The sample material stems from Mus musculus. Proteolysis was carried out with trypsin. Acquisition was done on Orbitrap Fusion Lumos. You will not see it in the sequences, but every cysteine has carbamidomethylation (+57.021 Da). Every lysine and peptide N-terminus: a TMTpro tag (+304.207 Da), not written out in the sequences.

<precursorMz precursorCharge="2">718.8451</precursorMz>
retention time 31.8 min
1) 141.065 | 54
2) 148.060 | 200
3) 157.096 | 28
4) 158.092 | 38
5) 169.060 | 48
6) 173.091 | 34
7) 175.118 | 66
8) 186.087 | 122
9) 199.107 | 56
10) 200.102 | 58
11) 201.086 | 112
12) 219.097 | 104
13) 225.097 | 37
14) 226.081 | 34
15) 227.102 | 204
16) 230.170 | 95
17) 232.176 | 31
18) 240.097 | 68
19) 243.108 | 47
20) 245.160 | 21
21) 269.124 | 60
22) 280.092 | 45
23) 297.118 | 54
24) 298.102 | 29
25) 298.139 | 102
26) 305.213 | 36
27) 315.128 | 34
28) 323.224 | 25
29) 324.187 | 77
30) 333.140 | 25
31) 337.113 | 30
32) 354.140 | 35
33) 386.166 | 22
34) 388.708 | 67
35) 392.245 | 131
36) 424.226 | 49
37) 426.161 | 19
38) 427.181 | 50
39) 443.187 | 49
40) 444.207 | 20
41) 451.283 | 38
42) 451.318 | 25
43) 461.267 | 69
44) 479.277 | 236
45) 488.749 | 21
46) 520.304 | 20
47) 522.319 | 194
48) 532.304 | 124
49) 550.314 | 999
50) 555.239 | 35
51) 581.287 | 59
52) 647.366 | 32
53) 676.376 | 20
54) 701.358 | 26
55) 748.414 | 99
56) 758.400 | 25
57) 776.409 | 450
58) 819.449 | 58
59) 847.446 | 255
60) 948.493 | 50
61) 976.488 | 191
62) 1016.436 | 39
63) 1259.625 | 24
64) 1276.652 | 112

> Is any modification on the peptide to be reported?
Negative.

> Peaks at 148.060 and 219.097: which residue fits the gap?
The gap comes to 71.037. The residue that fits is alanine (A), residue mass 71.037.

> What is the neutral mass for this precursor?
In daltons, 1435.676, from (m/z − 1.00728) × 2.

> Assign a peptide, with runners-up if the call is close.
SSAPEAEQGGAE, probability 0.99

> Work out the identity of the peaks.
y1 148.060 | int QG-CO 158.092 | int QG 186.087 | int PE-CO 199.107 | y2-H2O 201.086 | y2 219.097 | int PE 227.102 | int QGG 243.108 | int APE 298.139 | intact tag 305.213 | y4-H2O 315.128 | y4 333.140 | int AEQG 386.166 | b1 392.245 | int PEAE 427.181 | y5-H2O 443.187 | a2 451.283 | b2-H2O 461.267 | b2 479.277 | a3 522.319 | b3-H2O 532.304 | b3 550.314 | int PEAEQ 555.239 | b4 647.366 | a5 748.414 | b5-H2O 758.400 | b5 776.409 | a6 819.449 | b6 847.446 | a7 948.493 | b7 976.488